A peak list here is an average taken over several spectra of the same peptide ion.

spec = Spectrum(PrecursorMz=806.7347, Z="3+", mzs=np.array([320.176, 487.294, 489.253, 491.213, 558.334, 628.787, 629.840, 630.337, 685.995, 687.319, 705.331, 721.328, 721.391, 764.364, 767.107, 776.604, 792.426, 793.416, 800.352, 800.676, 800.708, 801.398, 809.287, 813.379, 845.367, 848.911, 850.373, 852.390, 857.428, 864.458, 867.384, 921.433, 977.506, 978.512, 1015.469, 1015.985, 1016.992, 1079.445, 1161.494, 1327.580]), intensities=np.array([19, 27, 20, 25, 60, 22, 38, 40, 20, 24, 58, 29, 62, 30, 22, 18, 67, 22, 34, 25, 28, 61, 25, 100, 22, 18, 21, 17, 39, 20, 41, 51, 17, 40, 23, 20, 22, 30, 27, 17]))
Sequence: LSGSTTSAPGGGADPALN(+0.98)AAYAAQLR
Probability correct: 90%
Alternative assignments: nothing close
Modified residues: deamidation on N18
Chemical formula: C102H164N30O38
Calculated monoisotopic mass: 2417.1823 Da
Matched intensity: 39%
Bonds covered: 8 of 25
Peak labels:
y7: 792.426
y6: 721.391
y5: 558.334
b8: 705.331
y9: 978.512
y12²⁺: 630.337
y18²⁺: 857.428
precursor-H2O³⁺: 800.708
y4: 487.294
b8-H2O: 687.319
y7 isotope: 793.416
y18-NH3²⁺: 848.911
b16: 1327.580

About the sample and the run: The biological source of the sample is Zea mays. Frag. method: CID.